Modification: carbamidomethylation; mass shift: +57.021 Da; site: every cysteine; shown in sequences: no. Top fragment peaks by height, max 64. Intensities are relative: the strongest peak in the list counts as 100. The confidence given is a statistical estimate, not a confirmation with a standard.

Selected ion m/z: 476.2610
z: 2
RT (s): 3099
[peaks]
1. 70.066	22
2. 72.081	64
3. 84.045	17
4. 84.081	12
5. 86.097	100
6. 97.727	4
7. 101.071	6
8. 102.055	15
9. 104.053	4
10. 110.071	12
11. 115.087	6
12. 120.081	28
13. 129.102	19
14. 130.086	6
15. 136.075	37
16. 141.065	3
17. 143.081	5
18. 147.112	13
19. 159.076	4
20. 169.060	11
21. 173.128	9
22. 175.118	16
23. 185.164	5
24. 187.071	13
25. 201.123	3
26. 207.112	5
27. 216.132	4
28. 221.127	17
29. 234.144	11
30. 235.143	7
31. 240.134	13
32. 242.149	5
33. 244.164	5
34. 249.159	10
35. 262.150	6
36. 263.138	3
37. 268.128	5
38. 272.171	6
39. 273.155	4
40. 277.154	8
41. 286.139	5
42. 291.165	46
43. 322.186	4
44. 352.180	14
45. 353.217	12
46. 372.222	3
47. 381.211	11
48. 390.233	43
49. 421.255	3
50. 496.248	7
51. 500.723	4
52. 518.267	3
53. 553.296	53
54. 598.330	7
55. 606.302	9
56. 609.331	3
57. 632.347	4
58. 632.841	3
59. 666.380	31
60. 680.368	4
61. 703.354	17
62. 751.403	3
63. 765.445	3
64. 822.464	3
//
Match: EGVLYVGSK
Confidence: 99%
Next best: none close
PTMs: none; Elemental formula: C43H70N10O14; Calculated mass: 950.5073 Da; Intensity explained: 66%; Bond coverage: 8 of 8; Neutral mass: 950.507 Da
Labelled peaks:
72.081 → imm. V
84.045 → imm. E-H2O
84.081 → imm. K-NH3
86.097 → imm. L/I
102.055 → a_1
129.102 → y_1-H2O
130.086 → y_1-NH3
136.075 → imm. Y
147.112 → y_1
159.076 → a_2
169.060 → b_2-H2O
187.071 → b_2
216.132 → y_2-H2O
234.144 → y_2
235.143 → int. YV-CO
263.138 → int. YV
268.128 → b_3-H2O
273.155 → y_3-H2O
277.154 → y_5²⁺
286.139 → b_3
291.165 → y_3
372.222 → y_4-H2O
381.211 → b_4-H2O
390.233 → y_4
553.296 → y_5
666.380 → y_6
765.445 → y_7
822.464 → y_8

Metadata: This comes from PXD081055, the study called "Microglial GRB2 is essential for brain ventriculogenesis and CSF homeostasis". organism=Mus musculus. Sample conditions: material: whole brain; genotype: microglia-specific Grb2 knockout (Cx3cr1-Cre Grb2 fl/fl); health: hydrocephalus. Protease for the digest: trypsin. Data were collected with HCD fragmentation on Q Exactive Plus.